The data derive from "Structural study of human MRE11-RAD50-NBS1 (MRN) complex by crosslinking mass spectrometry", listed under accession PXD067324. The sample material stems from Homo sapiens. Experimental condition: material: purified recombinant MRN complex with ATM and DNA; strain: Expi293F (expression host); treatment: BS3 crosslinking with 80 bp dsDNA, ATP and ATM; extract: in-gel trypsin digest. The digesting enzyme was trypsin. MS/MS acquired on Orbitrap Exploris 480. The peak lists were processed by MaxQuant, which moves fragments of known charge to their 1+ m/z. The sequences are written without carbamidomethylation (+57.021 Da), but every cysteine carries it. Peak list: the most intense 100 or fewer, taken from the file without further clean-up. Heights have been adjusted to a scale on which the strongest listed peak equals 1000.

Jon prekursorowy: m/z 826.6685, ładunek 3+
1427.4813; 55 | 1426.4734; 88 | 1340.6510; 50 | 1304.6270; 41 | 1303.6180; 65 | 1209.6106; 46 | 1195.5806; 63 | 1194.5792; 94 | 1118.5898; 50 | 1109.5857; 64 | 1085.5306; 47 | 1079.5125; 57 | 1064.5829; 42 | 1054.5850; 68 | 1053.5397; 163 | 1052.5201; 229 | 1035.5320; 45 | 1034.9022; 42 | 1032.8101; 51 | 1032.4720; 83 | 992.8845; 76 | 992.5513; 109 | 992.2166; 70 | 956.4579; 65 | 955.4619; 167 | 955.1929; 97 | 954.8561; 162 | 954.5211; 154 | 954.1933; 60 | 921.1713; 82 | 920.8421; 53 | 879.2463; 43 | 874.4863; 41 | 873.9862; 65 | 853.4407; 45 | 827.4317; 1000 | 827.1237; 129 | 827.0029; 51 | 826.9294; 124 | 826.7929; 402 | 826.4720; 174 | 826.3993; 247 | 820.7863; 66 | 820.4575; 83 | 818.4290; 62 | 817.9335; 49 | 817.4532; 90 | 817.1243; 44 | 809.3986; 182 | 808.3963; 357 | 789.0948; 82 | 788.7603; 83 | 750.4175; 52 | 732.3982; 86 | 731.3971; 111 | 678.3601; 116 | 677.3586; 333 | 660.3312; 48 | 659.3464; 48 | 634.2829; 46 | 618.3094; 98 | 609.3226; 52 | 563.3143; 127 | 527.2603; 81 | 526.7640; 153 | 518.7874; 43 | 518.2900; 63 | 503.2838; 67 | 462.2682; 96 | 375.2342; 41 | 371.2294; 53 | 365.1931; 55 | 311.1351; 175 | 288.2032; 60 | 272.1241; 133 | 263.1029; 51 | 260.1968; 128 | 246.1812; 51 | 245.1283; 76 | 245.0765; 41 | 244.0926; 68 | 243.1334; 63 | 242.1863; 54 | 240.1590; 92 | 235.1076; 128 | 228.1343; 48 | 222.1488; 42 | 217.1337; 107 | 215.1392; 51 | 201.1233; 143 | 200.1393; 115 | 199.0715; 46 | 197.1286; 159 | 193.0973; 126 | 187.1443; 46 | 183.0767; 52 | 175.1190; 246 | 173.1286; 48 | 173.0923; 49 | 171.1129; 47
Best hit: GVDFESSEDDDDDPFMNTSSLR (0.99)
Elemental formula: C101H148N26O45S
Bonds covered: 10 of 21
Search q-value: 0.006
From protein: Double-strand break repair protein MRE11 (MRE11, P49959)
Position in protein: 683-704
Species: Homo sapiens
Measured neutral mass: 2476.984 Da
Fragment annotation:
y1: 175.1190
b3: 272.1241
y2: 288.2032
y3: 375.2342
y4: 462.2682
y9(2+): 526.7640
y5: 563.3143
y6-H2O: 659.3464
y6-NH3: 660.3312
y6: 677.3586
y6 13C: 678.3601
y7: 808.3963
y7 13C: 809.3986
y8: 955.4619
y8 13C: 956.4579
y9: 1052.5201
b13: 1426.4734
b13 13C: 1427.4813